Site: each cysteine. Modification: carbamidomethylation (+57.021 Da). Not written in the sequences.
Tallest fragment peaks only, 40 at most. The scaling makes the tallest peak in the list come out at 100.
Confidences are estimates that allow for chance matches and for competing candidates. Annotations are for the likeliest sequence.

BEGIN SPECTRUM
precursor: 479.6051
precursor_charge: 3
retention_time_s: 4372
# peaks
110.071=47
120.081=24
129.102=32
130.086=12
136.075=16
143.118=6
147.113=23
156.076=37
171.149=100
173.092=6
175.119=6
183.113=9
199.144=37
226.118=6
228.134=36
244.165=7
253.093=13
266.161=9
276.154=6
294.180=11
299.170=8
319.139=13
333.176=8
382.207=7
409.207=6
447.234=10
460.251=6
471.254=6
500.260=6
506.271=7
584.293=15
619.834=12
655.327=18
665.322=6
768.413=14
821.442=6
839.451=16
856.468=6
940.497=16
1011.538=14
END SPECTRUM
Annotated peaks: 156.076: y1, 319.139: y2, 447.234: y3, 584.293: y4, 655.327: y5, 768.413: y6, 839.451: y7, 940.497: y8, 1011.538: y9, 506.271: y9^2+, 619.834: y12^2+, 199.144: b2, 171.149: a2, 173.092: internal-AT, 228.134: internal-VAG, 266.161: internal-HK, 299.170: internal-AGVA, 500.260: internal-AHKY, 110.071: immonium H, 136.075: immonium Y
Hits:
  VVAGVATALAHKYH - firm, 99%
Elemental formula: C66H105N19O17
Calculated mass: 1435.7936 Da
Error: -0.1 ppm
Explained intensity: 68%
Bond coverage: 10 of 13
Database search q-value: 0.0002
Residues the ladder does not order: A3-V5

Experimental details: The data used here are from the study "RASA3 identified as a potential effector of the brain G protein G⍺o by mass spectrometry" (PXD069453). In terms of species, the sample is from Mus musculus. Sample details: material: whole brain lysate immunoprecipitate; treatment: anti-Gαo IP, GTPγS; dose: 100 µM nucleotide; extract: gel plug in-gel tryptic digest. Enzymatic digestion was performed using trypsin. Instrument and fragmentation method: Q Exactive Plus, HCD.